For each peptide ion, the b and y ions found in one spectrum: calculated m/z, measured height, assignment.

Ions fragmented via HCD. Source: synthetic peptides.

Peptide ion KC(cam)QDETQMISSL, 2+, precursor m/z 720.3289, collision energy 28
132.102  2428 y1
219.134  9419 y2
306.166  4163 y3
417.191  403 b3
419.250  933 y4
445.687  2632 b7 2+
511.208  3340 b8 2+
532.218  495 b4
567.750  1396 b9 2+
611.266  1483 b10 2+
661.261  1664 b5
762.309  1334 b6
890.367  7783 b7
1021.408  10000 b8
1134.492  4919 b9

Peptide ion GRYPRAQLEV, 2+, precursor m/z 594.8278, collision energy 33
118.086  1151 y1
214.130  4060 b2
315.677  2354 b5 2+
351.196  2739 b6 2+
377.193  2625 b3
415.225  1936 b7 2+
471.767  1071 b8 2+
536.288  10000 b9 2+
630.347  856 b5
701.384  956 b6
975.526  8911 y8

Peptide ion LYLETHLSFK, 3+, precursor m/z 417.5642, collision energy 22
147.113  219 y1
277.155  1884 b2
294.181  121 y2
316.182  91 y5 2+
366.706  804 y6 2+
379.198  42 b6 2+
381.213  403 y3
390.239  55 b3
431.227  704 y7 2+
435.740  22 b7 2+
479.256  526 b8 2+
487.769  10000 y8 2+
494.297  356 y4
569.301  5132 y9 2+
631.356  338 y5
732.404  1346 y6
757.388  86 b6
861.446  1107 y7
957.504  36 b8
974.531  121 y8

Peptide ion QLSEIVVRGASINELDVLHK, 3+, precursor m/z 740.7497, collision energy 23
147.113  879 y1
242.150  2861 b2
284.172  429 y2
329.182  313 b3
484.264  932 y8 2+
496.324  556 y4
527.306  280 b10 2+
540.806  244 y9 2+
570.822  340 b11 2+
584.322  322 y10 2+
724.435  864 y6
726.402  1367 y13 2+
775.936  1964 y14 2+
825.470  3752 y15 2+
853.478  321 y7
882.012  2917 y16 2+
946.534  2117 y17 2+
967.521  1649 y8
990.050  10000 y18 2+

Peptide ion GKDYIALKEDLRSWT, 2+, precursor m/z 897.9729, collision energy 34
186.124  2520 b2
301.151  4529 b3
464.214  2776 b4
577.298  1356 b5
609.828  401 y10 2+
648.335  1478 b6
662.362  9326 y5
666.370  480 y11 2+
747.901  884 y12 2+
761.419  959 b7
777.389  1697 y6
805.415  515 y13 2+
906.432  2981 y7
1034.526  5532 y8
1133.584  343 b10
1147.611  4722 y9
1218.648  10000 y10
1331.732  2659 y11
1494.795  756 y12
1609.822  804 y13

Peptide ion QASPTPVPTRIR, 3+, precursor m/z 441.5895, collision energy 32
175.119  2173 y1
200.103  777 b2
287.135  399 b3
288.203  233 y2
321.706  2847 y5 2+
371.240  494 y6 2+
419.767  10000 y7 2+
470.290  2910 y8 2+
485.235  206 b5
518.817  4546 y9 2+
545.352  202 y4
562.333  6440 y10 2+
597.851  1481 y11 2+
642.405  3645 y5
741.473  192 y6
838.526  1378 y7
939.573  286 y8

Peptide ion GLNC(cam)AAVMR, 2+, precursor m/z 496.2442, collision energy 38
171.113  5376 b2
175.119  10000 y1
306.159  3677 y2
405.228  2842 y3
476.265  9326 y4
547.302  8486 y5
707.333  7461 y6
821.376  7930 y7

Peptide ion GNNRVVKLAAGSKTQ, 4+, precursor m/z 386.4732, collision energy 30
147.076  5811 y1
172.072  1390 b2
221.611  477 b4 2+
232.129  798 y4 2+
248.124  4050 y2
260.640  564 y5 2+
271.146  645 b5 2+
376.219  3335 y3
441.269  2703 b8 2+
442.216  1799 b4
452.267  1642 y9 2+
457.940  1241 y13 3+
463.251  3416 y4
476.788  3147 b9 2+
512.307  704 b10 2+
520.273  10000 y5
541.284  899 b5
584.333  693 b12 2+
591.310  3013 y6
640.353  4592 b6
662.347  2947 y7
768.448  1322 b7
775.431  725 y8

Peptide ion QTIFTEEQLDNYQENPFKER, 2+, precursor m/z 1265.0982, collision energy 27
175.119  4231 y1
230.114  2998 b2
304.162  3228 y2
343.198  1660 b3
432.257  1891 y3
490.266  1243 b4
676.378  9644 y5
720.356  1649 b6
790.421  5869 y6
849.399  1826 b7
905.424  1569 y14 2+
919.463  3232 y7
977.457  2178 b8
1020.469  2424 y16 2+
1047.522  4619 y8
1094.003  5483 y17 2+
1150.545  3748 y18 2+
1205.568  3872 b10
1210.585  4243 y9
1319.611  1399 b11
1324.628  10000 y10
1439.655  5967 y11
1552.739  3086 y12
1680.798  3245 y13
1809.840  2224 y14

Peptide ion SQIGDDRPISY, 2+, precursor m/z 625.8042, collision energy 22
182.081  549 y1
216.098  10000 b2
269.113  1724 y2
329.182  1993 b3
382.197  24 y3
386.203  224 b4
386.683  30 b7 2+
435.209  53 b8 2+
461.717  12 y8 2+
479.250  414 y4
491.751  297 b9 2+
501.230  195 b5
518.259  1175 y9 2+
535.267  717 b10 2+
582.288  213 y10 2+
616.257  57 b6
635.351  323 y5
750.378  883 y6
772.358  442 b7
865.405  651 y7
869.411  33 b8
922.427  6182 y8
982.495  1141 b9
1035.510  5664 y9
1069.527  244 b10

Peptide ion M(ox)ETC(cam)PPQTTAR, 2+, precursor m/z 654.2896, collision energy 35
175.119  673 y1
277.085  2625 b2
337.185  345 y6 2+
347.204  379 y3
378.133  1458 b3
385.711  1884 y7 2+
448.251  396 y4
465.727  254 y8 2+
673.363  1562 y6
770.416  10000 y7
930.446  2825 y8
1031.494  2322 y9

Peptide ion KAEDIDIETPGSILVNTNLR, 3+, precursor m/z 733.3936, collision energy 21
175.119  1246 y1
402.246  1041 y3
415.248  1731 y7 2+
503.294  1726 y4
508.251  985 b9 2+
592.343  9370 y11 2+
617.337  6445 y5
628.804  2223 b12 2+
685.346  5259 b13 2+
716.405  10000 y6
741.888  2500 b14 2+
791.422  1587 b15 2+
829.489  7295 y7
914.447  2214 b8
1015.494  5596 b9